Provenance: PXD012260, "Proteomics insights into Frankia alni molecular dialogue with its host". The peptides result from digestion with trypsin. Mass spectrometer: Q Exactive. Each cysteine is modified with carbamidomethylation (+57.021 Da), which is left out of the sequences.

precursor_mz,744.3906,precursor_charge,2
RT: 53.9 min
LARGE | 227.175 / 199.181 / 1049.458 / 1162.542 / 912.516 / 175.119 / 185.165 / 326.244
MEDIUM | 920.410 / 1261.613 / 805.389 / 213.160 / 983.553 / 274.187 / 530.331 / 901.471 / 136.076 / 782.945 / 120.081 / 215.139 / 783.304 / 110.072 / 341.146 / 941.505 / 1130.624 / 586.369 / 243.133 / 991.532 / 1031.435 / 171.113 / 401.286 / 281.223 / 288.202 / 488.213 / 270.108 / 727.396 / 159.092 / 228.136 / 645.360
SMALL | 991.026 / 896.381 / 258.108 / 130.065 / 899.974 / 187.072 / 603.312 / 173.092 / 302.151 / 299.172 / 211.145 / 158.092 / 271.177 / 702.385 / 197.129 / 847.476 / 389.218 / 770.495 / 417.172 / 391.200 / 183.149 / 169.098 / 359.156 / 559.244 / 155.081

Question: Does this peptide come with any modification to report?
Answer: Negative.

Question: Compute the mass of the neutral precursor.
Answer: The m/z less the proton mass (1.00728), all multiplied by 2, is 1486.767 Da.

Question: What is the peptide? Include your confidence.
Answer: LLVIEDCDELIR
ID confidence: 0.99

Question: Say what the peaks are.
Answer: 175.119: y1, 288.202: y2, 401.286: y3, 530.331: y4, 645.360: y5, 805.389: y6, 920.410: y7, 1049.458: y8, 1162.542: y9, 1261.613: y10, 227.175: b2, 326.244: b3, 158.092: y1-NH3, 271.177: y2-NH3, 199.181: a2, 185.165: LV-CO internal, 213.160: LV internal, 215.139: IE-CO internal, 243.133: IE internal

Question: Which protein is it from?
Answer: ATPase (FRAAL2341, Q0RN99), residues 312 to 323.

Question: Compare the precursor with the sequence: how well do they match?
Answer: The calculated value is m/z 744.3923, and the resulting error is -2.3 ppm.

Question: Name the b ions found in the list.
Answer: b2 and b3.

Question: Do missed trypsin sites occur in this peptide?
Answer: Count: 0.